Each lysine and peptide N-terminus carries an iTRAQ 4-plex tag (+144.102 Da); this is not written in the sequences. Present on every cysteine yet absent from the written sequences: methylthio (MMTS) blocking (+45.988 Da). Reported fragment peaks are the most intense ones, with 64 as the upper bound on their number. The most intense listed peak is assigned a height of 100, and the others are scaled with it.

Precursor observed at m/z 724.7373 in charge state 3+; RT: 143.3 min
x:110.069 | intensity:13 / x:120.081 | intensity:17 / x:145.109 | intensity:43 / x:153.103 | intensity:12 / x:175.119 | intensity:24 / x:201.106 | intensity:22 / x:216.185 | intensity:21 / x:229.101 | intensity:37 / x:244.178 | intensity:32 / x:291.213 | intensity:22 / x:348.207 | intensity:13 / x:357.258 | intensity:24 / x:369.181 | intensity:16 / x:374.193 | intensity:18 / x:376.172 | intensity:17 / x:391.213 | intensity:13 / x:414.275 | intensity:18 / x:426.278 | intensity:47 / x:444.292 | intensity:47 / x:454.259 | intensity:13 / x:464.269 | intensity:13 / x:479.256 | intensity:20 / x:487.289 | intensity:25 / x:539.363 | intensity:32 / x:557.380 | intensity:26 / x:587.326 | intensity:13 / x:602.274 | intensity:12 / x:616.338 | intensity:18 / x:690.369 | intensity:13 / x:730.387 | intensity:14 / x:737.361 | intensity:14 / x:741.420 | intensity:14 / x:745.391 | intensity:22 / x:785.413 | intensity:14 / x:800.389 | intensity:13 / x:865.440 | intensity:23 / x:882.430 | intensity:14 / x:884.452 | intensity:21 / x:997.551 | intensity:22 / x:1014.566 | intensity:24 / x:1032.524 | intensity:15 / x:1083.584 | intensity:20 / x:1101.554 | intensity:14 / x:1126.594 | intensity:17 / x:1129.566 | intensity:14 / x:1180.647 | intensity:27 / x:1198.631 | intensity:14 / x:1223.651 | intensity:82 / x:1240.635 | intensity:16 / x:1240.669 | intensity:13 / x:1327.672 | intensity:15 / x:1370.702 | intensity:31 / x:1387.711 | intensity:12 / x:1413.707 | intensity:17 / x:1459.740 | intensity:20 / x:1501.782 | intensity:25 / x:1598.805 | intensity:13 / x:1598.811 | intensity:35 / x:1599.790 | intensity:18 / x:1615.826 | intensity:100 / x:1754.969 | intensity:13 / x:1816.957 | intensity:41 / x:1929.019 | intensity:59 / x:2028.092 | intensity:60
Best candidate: VLSLPMFPELREEQIAR, almost certain
Mods: only the fixed ones | Molecular formula: C95[13C]3H162N25[15N]O27S | Calculated mass: 2171.1894 Da | Species: Acidithiobacillus ferrooxidans
Assignments: y13 = 1615.83; y10-NH3 = 1223.65; y16 = 1929.02; b3-H2O = 426.28; b3 = 444.29; tag ion = 145.11; internal PM = 229.10; b4-H2O = 539.36; b1 = 244.18; y11-NH3 = 1370.70; b4 = 557.38; y1 = 175.12; b2 = 357.26; y8 = 1014.57; y8-NH3 = 997.55; internal PM-CO = 201.11; y6 = 745.39; y7-NH3 = 884.45; a1 = 216.19; y5 = 616.34; y9-NH3 = 1126.59; imm F = 120.08; y13-NH3 = 1598.81; y10 = 1240.67; y11 = 1387.71

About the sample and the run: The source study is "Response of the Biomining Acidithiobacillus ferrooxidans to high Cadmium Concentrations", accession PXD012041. Sample organism: Acidithiobacillus ferrooxidans ATCC 53993. Sample conditions: strain: ATCC 53993; material: cells; itraq mix: control (114), adapted to 100 mM CdSO4 (115), 60 min shock in 75 mM CdSO4 (116). The protease used was trypsin. These spectra were measured on TripleTOF 5600.